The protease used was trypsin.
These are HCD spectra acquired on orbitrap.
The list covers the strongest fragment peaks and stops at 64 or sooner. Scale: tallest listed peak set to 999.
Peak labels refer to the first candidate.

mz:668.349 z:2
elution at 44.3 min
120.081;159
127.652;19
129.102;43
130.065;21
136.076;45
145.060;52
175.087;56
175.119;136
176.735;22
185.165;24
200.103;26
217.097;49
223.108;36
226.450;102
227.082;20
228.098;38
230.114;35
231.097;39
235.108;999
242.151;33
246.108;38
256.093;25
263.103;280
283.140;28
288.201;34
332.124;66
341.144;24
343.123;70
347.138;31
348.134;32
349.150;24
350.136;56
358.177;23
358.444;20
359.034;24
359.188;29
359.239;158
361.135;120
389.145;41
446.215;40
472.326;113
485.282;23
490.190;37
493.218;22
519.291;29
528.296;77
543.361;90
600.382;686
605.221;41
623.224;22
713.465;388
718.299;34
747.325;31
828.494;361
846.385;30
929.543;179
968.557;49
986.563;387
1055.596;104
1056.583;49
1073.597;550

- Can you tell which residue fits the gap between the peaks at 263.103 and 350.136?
  The difference is 87.033, which corresponds to serine (S), residue mass 87.032.

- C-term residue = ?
  Arginine, written R.

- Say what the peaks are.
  {"175.119": "y1+", "288.201": "y2+", "359.239": "y3+", "472.326": "y4+", "543.361": "y5+", "600.382": "y6+", "713.465": "y7+", "828.494": "y8+", "929.543": "y9+", "986.563": "y10+", "1073.597": "y11+", "263.103": "b2+", "350.136": "b3+", "623.224": "b6+", "968.557": "y10-H2O+", "1055.596": "y11-H2O+", "528.296": "y11-H2O++", "332.124": "b3-H2O+", "389.145": "b4-H2O+", "490.190": "b5-H2O+", "605.221": "b6-H2O+", "718.299": "b7-H2O+", "235.108": "a2+", "145.060": "internal SG", "228.098": "internal SGT-H2O", "242.151": "internal LGA", "246.108": "internal SGT", "361.135": "internal SGTD", "120.081": "immonium F"}

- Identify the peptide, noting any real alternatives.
  * DFSGTDLGAIAIR, 0.99

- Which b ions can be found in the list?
  b2, b3 and b6.